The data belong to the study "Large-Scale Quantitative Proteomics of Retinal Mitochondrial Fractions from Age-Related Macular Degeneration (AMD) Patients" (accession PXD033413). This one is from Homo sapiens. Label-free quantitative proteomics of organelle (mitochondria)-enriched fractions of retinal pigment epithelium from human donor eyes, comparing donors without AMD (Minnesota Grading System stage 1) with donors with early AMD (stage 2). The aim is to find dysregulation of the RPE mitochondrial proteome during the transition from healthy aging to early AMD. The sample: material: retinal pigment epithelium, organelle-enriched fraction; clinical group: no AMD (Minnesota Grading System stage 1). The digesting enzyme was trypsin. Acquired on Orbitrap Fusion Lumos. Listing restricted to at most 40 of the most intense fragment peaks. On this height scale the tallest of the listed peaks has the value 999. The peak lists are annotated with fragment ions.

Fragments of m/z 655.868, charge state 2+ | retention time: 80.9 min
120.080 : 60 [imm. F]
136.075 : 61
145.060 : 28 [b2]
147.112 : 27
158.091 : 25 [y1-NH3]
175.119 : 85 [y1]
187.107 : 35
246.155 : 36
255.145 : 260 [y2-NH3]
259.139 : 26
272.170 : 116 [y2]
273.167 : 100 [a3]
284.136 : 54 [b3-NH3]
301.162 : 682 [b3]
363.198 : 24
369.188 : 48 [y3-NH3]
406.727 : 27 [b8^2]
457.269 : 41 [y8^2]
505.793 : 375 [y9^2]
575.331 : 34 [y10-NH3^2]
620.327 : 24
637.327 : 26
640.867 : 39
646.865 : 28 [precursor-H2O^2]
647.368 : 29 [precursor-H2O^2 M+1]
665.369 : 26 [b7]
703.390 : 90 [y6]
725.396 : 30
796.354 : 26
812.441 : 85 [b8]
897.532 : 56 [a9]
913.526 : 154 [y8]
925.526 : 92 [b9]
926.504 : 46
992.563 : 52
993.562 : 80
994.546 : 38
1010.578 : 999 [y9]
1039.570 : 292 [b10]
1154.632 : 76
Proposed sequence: SGRPPLGFLNPR - 99%
Modifications: none
Chemical formula: C59H95N19O15
Calculated monoisotopic mass: 1309.7255 Da
Explained intensity: 85%
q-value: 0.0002
Cleavage: one end was not made by the enzyme
Stretches of unproven order: S1-G2, P5-L6